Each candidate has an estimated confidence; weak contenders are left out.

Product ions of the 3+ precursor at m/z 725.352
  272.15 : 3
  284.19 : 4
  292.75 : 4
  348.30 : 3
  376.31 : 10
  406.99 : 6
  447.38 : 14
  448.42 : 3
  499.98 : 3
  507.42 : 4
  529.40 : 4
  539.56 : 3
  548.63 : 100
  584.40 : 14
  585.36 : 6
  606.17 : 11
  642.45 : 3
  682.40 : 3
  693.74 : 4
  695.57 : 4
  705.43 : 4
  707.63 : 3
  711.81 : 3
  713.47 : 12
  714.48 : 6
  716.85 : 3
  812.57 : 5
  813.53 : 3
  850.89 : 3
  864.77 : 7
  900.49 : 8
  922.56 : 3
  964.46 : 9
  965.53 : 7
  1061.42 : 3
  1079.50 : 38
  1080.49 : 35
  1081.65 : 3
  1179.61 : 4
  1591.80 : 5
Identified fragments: 376.31: y(1) +K(+229.16); 447.38: y(2) +A; 584.40: y(3) +H; 292.75: y(3)++; 713.47: y(4) +E; 812.57: y(5) +V; 406.99: y(5)++; 499.98: y(6)++ +W; 548.63: y(7)++ +P; 606.17: y(8)++ +D; 705.43: b(3) +(+229.16)-C(+57.02)WE; 964.46: b(6) +SGD; 1079.50: b(7) +D; 539.56: y(7)-H2O++; 1061.42: b(7)-H2O; 448.42: y(2) isotope; 585.36: y(3) isotope; 714.48: y(4) isotope; 813.53: y(5) isotope; 965.53: b(6) isotope
Proposed peptide: (+229.16)-C(+57.02)WESGDDPWVEHAK(+229.16)
Certainty: almost certain
Other possibilities: -
PTMs: a TMT 6/10/11-plex tag on the N-terminus, carbamidomethylation on C1 and a TMT 6/10/11-plex tag on K14; Formula: C91[13C]8H142N22[15N]2O29S; Monoisotopic mass: 2173.0304 Da; Intensity explained: 70%; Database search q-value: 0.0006; From protein: Baculoviral IAP repeat-containing protein 2 (BIRC2, Q13490); Taxon: Homo sapiens; Order taken from the database: C1-E3, S4-D6

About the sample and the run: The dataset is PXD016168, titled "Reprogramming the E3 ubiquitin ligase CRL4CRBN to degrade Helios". Taxonomy: Homo sapiens. The sample: run type: fraction series; strain: Jurkat; material: cells; health: T-cell acute lymphoblastic leukemia cell line; time: 4 hours; tmt channels: vehicle (DMSO) x3, ALV1 1 µM, ALV2 1 µM; fraction: 13. The sample was digested using trypsin. Instrument used: Orbitrap Fusion Lumos. Fragmentation used: CID. Expect fragment mass errors of up to 0.5 m/z.